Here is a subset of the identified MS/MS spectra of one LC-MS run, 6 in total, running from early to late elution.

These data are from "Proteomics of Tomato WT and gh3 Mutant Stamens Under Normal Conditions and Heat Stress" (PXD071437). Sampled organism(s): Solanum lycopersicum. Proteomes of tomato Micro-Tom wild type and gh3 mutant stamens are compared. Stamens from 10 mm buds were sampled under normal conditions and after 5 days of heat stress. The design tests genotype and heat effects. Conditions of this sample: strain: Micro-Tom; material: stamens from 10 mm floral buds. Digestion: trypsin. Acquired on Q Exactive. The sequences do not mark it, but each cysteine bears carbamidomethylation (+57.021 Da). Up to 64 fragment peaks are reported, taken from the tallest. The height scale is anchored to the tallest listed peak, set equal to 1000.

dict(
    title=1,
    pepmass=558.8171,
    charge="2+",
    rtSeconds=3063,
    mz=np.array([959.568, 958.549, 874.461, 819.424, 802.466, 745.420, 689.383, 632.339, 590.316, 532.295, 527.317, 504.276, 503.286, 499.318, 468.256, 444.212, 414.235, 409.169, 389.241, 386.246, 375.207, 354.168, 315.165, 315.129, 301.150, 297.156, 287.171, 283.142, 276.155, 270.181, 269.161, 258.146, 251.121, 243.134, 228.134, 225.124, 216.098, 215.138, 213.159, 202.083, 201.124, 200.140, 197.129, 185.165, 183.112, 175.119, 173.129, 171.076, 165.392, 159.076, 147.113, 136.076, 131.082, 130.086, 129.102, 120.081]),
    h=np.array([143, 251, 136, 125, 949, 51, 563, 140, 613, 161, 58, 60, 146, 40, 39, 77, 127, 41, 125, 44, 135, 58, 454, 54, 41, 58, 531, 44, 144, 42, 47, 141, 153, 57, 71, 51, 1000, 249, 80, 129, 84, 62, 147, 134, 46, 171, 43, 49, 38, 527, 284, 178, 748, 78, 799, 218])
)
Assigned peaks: 147.11 -> y1, 276.16 -> y2, 389.24 -> y3, 503.29 -> y4, 590.32 -> y5, 689.38 -> y6, 802.47 -> y7, 958.55 -> y9, 159.08 -> b2, 216.10 -> b3, 315.17 -> b4, 527.32 -> b6, 129.10 -> y1-H2O, 130.09 -> y1-NH3, 258.15 -> y2-H2O, 297.16 -> b4-H2O, 131.08 -> a2, 287.17 -> a4, 185.17 -> internal VI-CO, 200.14 -> internal NL-CO, 202.08 -> internal SN, 213.16 -> internal VI, 228.13 -> internal NL, 270.18 -> internal GVI, 283.14 -> internal VSN-H2O, 301.15 -> internal VSN, 414.24 -> internal IVSN, 444.21 -> internal SNLE
Peptide call: SAGVIVSNLEK 99%
Further peaks fit a co-eluting peptide: EIELQVTER, charge 2, m/z 558.80; its peaks: 175.12 -> y1, 243.13 -> b2, 504.28 -> y4, 632.34 -> y5, 745.42 -> y6, 874.46 -> y7

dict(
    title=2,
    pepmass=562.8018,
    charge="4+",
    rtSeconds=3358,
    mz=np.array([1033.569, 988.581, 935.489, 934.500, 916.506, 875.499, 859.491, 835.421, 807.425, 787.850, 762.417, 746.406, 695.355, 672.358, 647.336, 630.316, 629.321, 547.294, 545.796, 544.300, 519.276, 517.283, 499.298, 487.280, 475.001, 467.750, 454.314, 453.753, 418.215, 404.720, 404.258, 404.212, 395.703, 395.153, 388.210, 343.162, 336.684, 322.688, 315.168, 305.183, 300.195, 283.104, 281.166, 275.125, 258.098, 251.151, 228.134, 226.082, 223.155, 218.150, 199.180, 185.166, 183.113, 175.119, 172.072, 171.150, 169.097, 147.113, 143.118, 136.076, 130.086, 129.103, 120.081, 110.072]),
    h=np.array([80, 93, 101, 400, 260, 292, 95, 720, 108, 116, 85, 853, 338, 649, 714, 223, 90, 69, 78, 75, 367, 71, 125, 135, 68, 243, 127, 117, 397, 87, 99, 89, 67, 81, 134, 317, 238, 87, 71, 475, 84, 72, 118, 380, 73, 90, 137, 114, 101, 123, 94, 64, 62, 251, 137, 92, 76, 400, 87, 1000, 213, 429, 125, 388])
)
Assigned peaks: 147.11 -> y1, 218.15 -> y2, 305.18 -> y3, 519.28 -> y5, 647.34 -> y6, 746.41 -> y7, 859.49 -> y8, 916.51 -> y9, 275.13 -> b2, 388.21 -> b3, 487.28 -> b4, 544.30 -> b5, 672.36 -> b6, 336.68 -> b6^2+, 835.42 -> b7, 418.22 -> b7^2+, 934.50 -> b8, 467.75 -> b8^2+, 1033.57 -> b9, 517.28 -> b9^2+, 545.80 -> b10^2+, 695.36 -> b13^2+, 129.10 -> y1-H2O, 130.09 -> y1-NH3, 629.32 -> y6-H2O, 630.32 -> y6-NH3, 315.17 -> y6-H2O^2+, 807.43 -> a7, 172.07 -> internal GN, 223.16 -> internal HI-CO, 228.13 -> internal VQ, 251.15 -> internal HI, 343.16 -> internal VQD, 110.07 -> H immonium, 136.08 -> Y immonium
Peptide call: HHIVGQYVVGNQGLVQDVSAK 99%

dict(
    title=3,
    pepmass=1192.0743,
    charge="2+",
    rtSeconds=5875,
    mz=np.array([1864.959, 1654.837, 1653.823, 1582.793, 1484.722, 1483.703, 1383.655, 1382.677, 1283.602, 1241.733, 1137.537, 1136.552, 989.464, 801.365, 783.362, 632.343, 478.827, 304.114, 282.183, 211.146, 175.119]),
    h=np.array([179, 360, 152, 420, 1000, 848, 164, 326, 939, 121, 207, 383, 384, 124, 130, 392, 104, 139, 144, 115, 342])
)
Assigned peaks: 175.12 -> y1, 632.34 -> y6, 989.46 -> y10, 1136.55 -> y11, 1283.60 -> y12, 1382.68 -> y13, 1483.70 -> y14, 1582.79 -> y15, 1653.82 -> y16, 304.11 -> b3, 801.37 -> b8, 783.36 -> b8-H2O, 211.15 -> internal PL, 282.18 -> internal PLA
Peptide call: SESESPLAVTVFFGANDASLADR 90%

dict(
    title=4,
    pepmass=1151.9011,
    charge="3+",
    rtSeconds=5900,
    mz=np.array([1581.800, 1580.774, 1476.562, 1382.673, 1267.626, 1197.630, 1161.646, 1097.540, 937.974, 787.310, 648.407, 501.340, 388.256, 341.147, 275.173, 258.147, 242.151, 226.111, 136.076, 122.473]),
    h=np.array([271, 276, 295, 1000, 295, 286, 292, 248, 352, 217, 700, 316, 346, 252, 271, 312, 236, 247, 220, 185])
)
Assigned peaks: 275.17 -> y2, 388.26 -> y3, 501.34 -> y4, 648.41 -> y5, 1161.65 -> y10, 1097.54 -> b9, 1382.67 -> b12, 1580.77 -> b14, 258.15 -> y2-NH3, 242.15 -> internal IQ, 341.15 -> internal PDQ, 136.08 -> Y immonium
Peptide call: YLSPLHWEAVADPTPDQDQEGDEIVFIIQK 90%

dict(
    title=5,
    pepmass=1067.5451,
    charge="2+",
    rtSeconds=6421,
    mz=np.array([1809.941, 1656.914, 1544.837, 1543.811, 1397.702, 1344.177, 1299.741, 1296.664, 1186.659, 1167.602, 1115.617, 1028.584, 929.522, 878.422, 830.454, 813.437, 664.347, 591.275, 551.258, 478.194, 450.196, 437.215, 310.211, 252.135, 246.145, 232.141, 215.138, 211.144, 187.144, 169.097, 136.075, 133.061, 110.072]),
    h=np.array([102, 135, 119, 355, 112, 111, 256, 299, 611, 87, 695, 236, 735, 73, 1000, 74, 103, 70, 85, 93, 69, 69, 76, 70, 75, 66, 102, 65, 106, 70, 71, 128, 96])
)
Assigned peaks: 830.45 -> y8, 929.52 -> y9, 1028.58 -> y10, 1115.62 -> y11, 1186.66 -> y12, 1299.74 -> y13, 1543.81 -> y15, 478.19 -> b5, 591.28 -> b6, 450.20 -> a5, 211.14 -> internal PI, 310.21 -> internal VPI, 136.08 -> Y immonium
Peptide call: GADAYIDELASVVPIGSGMIR 90%

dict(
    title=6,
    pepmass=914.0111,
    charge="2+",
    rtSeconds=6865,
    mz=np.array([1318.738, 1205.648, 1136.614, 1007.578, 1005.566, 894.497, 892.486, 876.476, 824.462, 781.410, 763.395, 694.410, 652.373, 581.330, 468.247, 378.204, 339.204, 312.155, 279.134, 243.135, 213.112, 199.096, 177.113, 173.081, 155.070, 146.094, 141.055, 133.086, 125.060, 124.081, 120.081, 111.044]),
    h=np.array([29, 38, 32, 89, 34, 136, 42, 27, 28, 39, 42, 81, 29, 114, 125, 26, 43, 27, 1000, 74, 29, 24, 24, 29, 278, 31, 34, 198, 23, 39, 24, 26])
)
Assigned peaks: 279.13 -> y2, 378.20 -> y3, 243.14 -> b2, 652.37 -> b6, 781.41 -> b7, 894.50 -> b8, 1007.58 -> b9, 1136.61 -> b10, 763.40 -> b7-H2O, 876.48 -> b8-H2O, 1205.65 -> b11-H2O, 1318.74 -> b12-H2O, 339.20 -> internal PLQ, 468.25 -> internal PLQE, 581.33 -> internal PLQEI, 694.41 -> internal PLQEII
Peptide call: ELAPLQEIIESIIVPY 99%